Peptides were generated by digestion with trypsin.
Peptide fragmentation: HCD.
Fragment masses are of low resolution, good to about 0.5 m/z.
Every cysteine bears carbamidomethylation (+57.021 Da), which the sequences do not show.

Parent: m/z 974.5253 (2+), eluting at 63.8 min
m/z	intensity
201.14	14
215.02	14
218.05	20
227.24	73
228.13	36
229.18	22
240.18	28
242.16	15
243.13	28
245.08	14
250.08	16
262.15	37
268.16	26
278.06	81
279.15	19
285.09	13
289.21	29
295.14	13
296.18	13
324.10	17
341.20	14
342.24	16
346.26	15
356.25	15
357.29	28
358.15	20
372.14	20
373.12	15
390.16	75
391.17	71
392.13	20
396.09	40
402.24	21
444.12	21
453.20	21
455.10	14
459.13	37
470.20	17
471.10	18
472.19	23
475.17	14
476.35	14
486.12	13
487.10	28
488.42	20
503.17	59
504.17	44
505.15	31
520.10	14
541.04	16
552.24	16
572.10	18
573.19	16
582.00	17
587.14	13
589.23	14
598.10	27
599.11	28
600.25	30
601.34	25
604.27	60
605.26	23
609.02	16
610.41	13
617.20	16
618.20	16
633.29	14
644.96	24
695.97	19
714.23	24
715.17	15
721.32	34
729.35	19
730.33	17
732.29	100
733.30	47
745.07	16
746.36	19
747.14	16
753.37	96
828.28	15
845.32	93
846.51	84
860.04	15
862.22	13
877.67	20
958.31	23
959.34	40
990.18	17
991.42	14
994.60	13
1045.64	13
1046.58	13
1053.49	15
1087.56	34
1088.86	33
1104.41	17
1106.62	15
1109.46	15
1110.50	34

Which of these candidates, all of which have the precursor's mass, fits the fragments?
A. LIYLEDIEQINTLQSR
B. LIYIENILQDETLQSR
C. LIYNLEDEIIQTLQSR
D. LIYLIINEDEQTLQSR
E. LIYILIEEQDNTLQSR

Choice C, LIYNLEDEIIQTLQSR.

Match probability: 99%
Peak assignments: 227.24: b2; 245.08: y2-NH3; 262.15: y2; 372.14: b3-H2O or y3-H2O; 390.16: y3 or b3; 486.12: b4-H2O or y4-NH3; 487.10: b4-NH3; 503.17: y4; 600.25: b5-NH3; 604.27: y5; 605.26: y5 iso1; 617.20: b5; 729.35: b6-NH3; 732.29: y6; 733.30: y6 iso1; 746.36: b6; 845.32: y7; 1087.56: y9